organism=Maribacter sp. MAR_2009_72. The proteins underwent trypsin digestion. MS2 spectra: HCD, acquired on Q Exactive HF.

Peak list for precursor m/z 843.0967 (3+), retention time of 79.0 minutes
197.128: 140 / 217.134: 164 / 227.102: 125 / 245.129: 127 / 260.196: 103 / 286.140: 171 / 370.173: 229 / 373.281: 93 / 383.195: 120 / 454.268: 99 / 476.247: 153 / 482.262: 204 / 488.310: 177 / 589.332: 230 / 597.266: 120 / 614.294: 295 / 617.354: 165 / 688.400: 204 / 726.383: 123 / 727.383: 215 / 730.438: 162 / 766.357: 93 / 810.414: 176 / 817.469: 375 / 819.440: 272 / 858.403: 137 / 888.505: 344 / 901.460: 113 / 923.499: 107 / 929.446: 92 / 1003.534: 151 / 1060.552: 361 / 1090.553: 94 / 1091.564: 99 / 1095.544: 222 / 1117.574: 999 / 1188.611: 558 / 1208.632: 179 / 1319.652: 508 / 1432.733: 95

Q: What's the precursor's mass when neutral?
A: 2526.268 Da = 3 × (m/z − 1.00728).

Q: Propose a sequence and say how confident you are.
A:
1. GVEPVPFPSNAIMAGGDASLEDLIK 0.99

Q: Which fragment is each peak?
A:
- PV internal, 197.128
- PF-CO internal, 217.134
- EP internal, 227.102
- PF internal, 245.129
- y2, 260.196
- b3, 286.140
- PSNA internal, 370.173
- y3, 373.281
- b4, 383.195
- a5, 454.268
- b5, 482.262
- y4, 488.310
- PFPSNA internal, 614.294
- y5, 617.354
- b7, 726.383
- y6, 730.438
- y7, 817.469
- y8, 888.505
- y18++, 901.460
- y9, 1003.534
- y10, 1060.552
- b11, 1095.544
- y11, 1117.574
- y12, 1188.611
- b12, 1208.632
- y13, 1319.652
- y14, 1432.733

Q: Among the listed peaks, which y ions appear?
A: y2, y3, y4, y5, y6, y7, y8, y9, y10, y11, y12, y13, y14 and y18.